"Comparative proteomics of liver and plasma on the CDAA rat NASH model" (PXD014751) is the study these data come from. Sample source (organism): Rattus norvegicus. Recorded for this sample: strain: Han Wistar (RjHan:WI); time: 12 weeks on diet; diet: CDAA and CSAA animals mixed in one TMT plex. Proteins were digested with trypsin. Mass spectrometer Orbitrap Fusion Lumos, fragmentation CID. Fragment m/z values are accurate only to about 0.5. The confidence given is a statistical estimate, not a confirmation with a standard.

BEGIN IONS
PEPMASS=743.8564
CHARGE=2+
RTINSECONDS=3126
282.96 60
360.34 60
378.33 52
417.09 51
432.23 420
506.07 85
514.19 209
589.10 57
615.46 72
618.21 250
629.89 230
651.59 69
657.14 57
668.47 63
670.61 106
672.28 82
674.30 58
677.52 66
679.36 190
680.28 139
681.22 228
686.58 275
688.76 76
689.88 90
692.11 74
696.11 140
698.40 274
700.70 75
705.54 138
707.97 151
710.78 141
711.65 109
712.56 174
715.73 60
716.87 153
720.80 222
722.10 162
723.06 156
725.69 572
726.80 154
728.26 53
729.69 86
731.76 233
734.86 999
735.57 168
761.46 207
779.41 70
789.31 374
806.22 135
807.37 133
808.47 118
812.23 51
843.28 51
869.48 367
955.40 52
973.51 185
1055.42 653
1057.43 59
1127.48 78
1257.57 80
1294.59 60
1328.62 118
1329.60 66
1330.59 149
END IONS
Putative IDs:
#1 [TMT6plex]-SDGEGNPSPGQGR 99%
Formula: C56[13C]4H96N19[15N]O24
Explained intensity: 42%
Bonds covered: 7 of 12
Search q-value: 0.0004
Protein match: Collagen type XII alpha 1 chain (Col12a1, A0A0G2KAJ7)
Species: Rattus norvegicus
Measured neutral mass: 1485.698 Da
Order not fixed by the main ion series: S1-D2, G3-E4, P7-S8, Q11-R13
Assignments: 734.86 parent-H2O^2 | 1055.42 y11 | 432.23 b2 | 789.31 b6 | 869.48 y9 | 698.40 y7 | 618.21 b4 | 681.22 y7-NH3 | 514.19 y5 | 973.51 b8 | 1127.48 b10 | 360.34 y3 | 1294.59 b12-H2O | 657.14 b5-H2O | 955.40 b8-H2O | 417.09 y4 | 812.23 y8